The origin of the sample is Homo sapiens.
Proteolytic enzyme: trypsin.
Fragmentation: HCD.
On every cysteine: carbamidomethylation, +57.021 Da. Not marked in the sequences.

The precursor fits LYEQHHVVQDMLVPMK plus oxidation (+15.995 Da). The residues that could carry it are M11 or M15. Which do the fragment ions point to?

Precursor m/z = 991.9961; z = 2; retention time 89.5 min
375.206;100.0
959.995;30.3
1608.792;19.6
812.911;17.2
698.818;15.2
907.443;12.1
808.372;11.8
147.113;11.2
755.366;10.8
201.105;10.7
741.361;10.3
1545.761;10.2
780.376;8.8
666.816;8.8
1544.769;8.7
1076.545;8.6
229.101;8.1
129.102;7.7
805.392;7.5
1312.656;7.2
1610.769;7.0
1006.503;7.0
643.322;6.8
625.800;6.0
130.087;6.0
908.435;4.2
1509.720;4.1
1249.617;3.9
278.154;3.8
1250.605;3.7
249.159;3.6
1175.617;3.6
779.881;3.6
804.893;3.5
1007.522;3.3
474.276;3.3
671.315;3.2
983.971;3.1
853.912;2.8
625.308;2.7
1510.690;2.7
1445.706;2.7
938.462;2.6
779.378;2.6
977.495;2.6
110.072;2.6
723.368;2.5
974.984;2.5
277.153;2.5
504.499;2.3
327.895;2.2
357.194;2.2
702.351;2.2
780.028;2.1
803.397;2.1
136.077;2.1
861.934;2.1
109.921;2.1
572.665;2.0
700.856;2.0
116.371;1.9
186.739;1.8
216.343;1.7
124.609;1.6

M11 carries the modification: LYEQHHVVQDM[Oxidation]LVPMK. With the modification on M11 there is a fit to y3 at 375.206, b11^2+ at 698.818 and b13 at 1608.792; with it on M15 there is not.

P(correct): 99%
Fragment assignments:
y1: 147.113
y2: 278.154
y3: 375.206
y4: 474.276
y8: 977.495
y9: 1076.545
y10: 1175.617
y11: 1312.656
y14^2+: 853.912
b2: 277.153
b5: 671.315
b6: 808.372
b7: 907.443
b8: 1006.503
b10: 1249.617
b10^2+: 625.308
b11^2+: 698.818
b12: 1509.720
b12^2+: 755.366
b13: 1608.792
b13^2+: 804.893
y1-18: 129.102
y1-17: 130.087
y3-18: 357.194
a2: 249.159
a5: 643.322
a6: 780.376
p-64^2+: 959.995
int. PM-28: 201.105
int. PM: 229.101
imm H: 110.072
imm Y: 136.077